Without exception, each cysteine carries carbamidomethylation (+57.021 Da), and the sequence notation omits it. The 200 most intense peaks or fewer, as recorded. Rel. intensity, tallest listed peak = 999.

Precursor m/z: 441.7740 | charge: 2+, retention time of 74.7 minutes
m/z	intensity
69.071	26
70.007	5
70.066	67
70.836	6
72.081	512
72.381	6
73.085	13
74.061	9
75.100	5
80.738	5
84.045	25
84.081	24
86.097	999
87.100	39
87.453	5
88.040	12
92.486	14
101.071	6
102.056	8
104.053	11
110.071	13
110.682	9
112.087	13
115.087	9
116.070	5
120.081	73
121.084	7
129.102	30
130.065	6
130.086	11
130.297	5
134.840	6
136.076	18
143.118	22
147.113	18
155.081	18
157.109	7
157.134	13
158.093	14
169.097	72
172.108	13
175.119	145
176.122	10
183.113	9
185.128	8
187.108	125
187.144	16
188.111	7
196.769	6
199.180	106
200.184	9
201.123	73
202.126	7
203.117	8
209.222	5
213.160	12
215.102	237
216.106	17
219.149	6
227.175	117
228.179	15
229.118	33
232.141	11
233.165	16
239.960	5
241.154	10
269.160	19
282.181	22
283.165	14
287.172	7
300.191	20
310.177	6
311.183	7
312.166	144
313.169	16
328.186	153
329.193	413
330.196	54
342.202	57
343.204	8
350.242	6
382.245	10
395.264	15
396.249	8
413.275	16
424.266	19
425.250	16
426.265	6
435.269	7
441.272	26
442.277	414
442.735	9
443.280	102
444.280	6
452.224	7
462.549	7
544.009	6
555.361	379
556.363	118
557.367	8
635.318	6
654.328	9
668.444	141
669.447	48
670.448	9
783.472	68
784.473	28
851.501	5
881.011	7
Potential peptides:
* VDILLPGR 99%
PTMs: none
Elemental formula: C40H71N11O11
Mass error: -0.0 ppm
Intensity explained: 77%
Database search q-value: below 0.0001
Measured neutral mass: 881.533 Da
Residues the ladder does not order: none
Peak labels: {"70.066": "immonium P", "72.081": "immonium V", "73.085": "immonium V iso1", "86.097": "immonium L/I", "87.100": "immonium L/I iso1", "88.040": "immonium D", "112.087": "immonium R-17", "155.081": "int PG", "157.109": "y1-18", "158.093": "y1-17", "175.119": "y1", "176.122": "y1 iso1", "187.108": "a2", "188.111": "a2 iso1", "199.180": "int IL-28", "200.184": "int IL-28 iso1", "201.123": "int DI-28", "202.126": "int DI-28 iso1", "215.102": "b2", "216.106": "b2 iso1", "227.175": "int IL", "228.179": "int IL iso1", "229.118": "int DI", "232.141": "y2", "300.191": "a3", "310.177": "b3-18", "311.183": "y3-18", "312.166": "y3-17", "313.169": "y3-17 iso1", "328.186": "b3", "329.193": "y3", "330.196": "y3 iso1", "342.202": "int DIL", "343.204": "int DIL iso1", "424.266": "y4-18", "425.250": "y4-17", "555.361": "y5", "556.363": "y5 iso1", "557.367": "y5 iso2", "668.444": "y6", "669.447": "y6 iso1", "670.448": "y6 iso2", "783.472": "y7", "784.473": "y7 iso1"}

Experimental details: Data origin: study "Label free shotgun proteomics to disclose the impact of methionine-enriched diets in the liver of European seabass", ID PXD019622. The biological material was derived from Dicentrarchus labrax. The sample: material: liver; time: 85 days of feeding. The protease here was trypsin. Data acquired on Q Exactive.